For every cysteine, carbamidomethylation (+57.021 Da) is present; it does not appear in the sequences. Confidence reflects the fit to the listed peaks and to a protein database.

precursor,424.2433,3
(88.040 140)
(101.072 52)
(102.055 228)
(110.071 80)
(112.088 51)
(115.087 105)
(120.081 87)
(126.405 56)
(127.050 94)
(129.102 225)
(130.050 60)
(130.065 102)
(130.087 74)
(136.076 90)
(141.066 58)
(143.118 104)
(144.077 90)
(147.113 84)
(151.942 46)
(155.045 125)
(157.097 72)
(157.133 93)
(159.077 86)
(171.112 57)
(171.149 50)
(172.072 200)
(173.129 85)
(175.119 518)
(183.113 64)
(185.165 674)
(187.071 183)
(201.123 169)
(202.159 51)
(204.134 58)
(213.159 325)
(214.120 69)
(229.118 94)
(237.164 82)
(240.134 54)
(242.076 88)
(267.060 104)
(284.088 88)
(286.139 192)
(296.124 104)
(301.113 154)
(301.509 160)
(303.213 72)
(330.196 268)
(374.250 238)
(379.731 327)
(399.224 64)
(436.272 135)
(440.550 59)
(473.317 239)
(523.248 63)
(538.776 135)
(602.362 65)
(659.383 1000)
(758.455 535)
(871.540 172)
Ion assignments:
- y1 +R, 175.12
- y2 +K, 303.21
- y3 +A, 374.25
- y4 +V, 473.32
- y4++, 237.16
- y5 +E, 602.36
- y6 +G, 659.38
- y6++, 330.20
- y7 +V, 758.46
- y7++, 379.73
- y8 +L, 871.54
- y8++, 436.27
- b2 +NG, 172.07
- b3 +E, 301.11
- b2-NH3, 155.05
- b3-NH3, 284.09
- a2, 144.08
- internal VG-CO, 129.10
- internal VA-CO, 143.12
- internal VG, 157.10
- internal GE-CO, 159.08
- internal VA, 171.11
- internal VL-CO, 185.17
- internal GE, 187.07
- internal EV-CO, 201.12
- internal VL, 213.16
- internal EV, 229.12
- internal GEV, 286.14
- internal GEVL, 399.22
- immonium E, 102.06
- immonium R-NH3, 112.09
Rank 1: NGEVLVGEVAKR, probability 99%
Elemental formula: C54H95N17O18
Theoretical neutral mass: 1269.7041 Da
Mass error: +3.1 ppm
Backbone bonds with an ion: 10 of 11
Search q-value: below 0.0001
From protein: Chaperone protein DnaK (dnaK, A0ABY6IB50)
Protein positions: 45-56
Taxon: Streptomyces peucetius

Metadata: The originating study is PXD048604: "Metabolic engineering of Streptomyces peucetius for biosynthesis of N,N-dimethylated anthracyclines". The sample was taken from Streptomyces peucetius subsp. caesius. Protein cleavage by trypsin. MS/MS on Q Exactive HF, fragmentation by HCD.